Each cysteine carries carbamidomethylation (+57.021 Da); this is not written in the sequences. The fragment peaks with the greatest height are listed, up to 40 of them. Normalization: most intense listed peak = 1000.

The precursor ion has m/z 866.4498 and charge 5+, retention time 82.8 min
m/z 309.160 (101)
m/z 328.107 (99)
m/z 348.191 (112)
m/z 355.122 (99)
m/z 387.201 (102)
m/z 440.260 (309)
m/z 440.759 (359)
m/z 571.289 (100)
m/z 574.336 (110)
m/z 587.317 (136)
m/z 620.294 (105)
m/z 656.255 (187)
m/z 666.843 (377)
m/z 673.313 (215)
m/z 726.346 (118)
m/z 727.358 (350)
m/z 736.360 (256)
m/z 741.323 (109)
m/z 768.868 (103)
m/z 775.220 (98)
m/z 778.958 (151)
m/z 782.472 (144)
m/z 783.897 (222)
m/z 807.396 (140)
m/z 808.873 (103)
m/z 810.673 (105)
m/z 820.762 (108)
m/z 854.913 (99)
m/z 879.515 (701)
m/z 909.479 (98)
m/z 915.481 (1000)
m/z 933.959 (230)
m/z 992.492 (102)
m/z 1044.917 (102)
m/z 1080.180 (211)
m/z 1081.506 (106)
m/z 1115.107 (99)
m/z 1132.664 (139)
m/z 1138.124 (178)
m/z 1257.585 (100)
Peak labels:
m/z 915.481: y25³⁺
m/z 879.515: y7
m/z 727.358: b14-H2O²⁺
m/z 440.260: y7²⁺
m/z 736.360: b14²⁺
m/z 783.897: b15-H2O²⁺
m/z 1138.124: y20²⁺
m/z 782.472: y6
m/z 1132.664: y10
m/z 587.317: b6
m/z 1081.506: b10-H2O
m/z 620.294: b12-H2O²⁺
m/z 1257.585: b12
Best match: AMAVLTDHPYASLTLPDDAAADCLFLRPGLPGVPPFLLHR (confidence 60%) or something else (confidence 40%)
Precursor neutral mass: 4327.213 Da

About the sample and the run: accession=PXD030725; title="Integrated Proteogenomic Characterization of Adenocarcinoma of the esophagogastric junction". The sample was taken from Homo sapiens. Recorded for this sample: material: esophagogastric junction tissue. Enzyme: trypsin. Spectra were acquired on autoflex.